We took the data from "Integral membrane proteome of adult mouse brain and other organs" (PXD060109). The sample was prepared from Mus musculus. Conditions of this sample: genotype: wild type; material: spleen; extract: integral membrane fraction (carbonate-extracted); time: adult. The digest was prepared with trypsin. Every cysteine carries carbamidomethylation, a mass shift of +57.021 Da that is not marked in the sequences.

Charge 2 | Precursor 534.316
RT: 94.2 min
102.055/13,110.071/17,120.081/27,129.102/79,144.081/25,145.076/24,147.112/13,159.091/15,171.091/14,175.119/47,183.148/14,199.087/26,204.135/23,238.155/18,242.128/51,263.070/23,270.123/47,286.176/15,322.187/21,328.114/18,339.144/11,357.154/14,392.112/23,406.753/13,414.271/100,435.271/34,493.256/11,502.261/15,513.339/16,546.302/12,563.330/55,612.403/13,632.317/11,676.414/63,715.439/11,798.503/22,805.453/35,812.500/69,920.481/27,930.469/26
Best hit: [Formyl]-WAAVVVPLGK
Est. probability: 0.90
Next best: nothing close
Modified residues: formylation on the N-terminus
Elemental formula: C52H82N12O12
Calculated mass: 1066.6175 Da
Intensity explained: 26%
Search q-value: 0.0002
Precursor neutral mass: 1066.617 Da
Order not shown by the fragments: W1-A3, P7-L8
Marked peaks: 147.112 is y1+ | 204.135 is y2+ | 414.271 is y4+ | 513.339 is y5+ | 612.403 is y6+ | 357.154 is b3+ | 129.102 is y1-H2O+ | 339.144 is b3-H2O+ | 159.091 is immonium W